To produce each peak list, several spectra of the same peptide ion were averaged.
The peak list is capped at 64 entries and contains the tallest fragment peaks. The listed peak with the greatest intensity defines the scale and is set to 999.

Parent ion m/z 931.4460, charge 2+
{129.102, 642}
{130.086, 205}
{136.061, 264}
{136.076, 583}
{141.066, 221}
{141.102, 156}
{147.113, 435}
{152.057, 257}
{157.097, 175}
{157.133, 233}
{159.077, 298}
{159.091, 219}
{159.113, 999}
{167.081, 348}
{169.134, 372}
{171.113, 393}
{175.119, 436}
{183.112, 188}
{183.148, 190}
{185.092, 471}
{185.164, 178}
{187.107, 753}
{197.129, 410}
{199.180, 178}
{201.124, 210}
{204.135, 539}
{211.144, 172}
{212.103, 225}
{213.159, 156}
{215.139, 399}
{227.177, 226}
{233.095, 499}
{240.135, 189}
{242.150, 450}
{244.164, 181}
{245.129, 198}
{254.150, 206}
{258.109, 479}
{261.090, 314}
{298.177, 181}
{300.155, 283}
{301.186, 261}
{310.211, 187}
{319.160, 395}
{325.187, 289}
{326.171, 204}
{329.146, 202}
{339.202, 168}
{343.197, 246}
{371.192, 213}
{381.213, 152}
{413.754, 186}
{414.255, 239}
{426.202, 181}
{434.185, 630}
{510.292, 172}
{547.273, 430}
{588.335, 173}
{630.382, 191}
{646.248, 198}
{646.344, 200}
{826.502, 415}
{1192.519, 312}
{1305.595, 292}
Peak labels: 147.113 y1; 204.135 y2; 319.160 y3; 434.185 y4; 547.273 y5; 646.344 y6; 1192.519 y11; 1305.595 y12; 187.107 b2; 129.102 y1-18; 130.086 y1-17; 240.135 b3-18; 426.202 b5-18; 159.113 a2; 258.109 internal-AN[+0.9840]A; 300.155 internal-N[+0.9840]AI; 371.192 internal-AN[+0.9840]AI
Peptide candidates:
#1 SVAN[+0.9840]AIIAAC[+57.0215]DEVLN[+0.9840]N[+0.9840]GK - 99%
Molecular formula: C77H128N20O31S; Calculated mass: 1860.8775 Da; Explained intensity: 37%; Bond coverage: 9 of 17; Taxon: Escherichia coli; Order taken from the database: S1-V2, A3-I6, A8-E12

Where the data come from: Sample origin: Escherichia coli. Fragmentation used: HCD.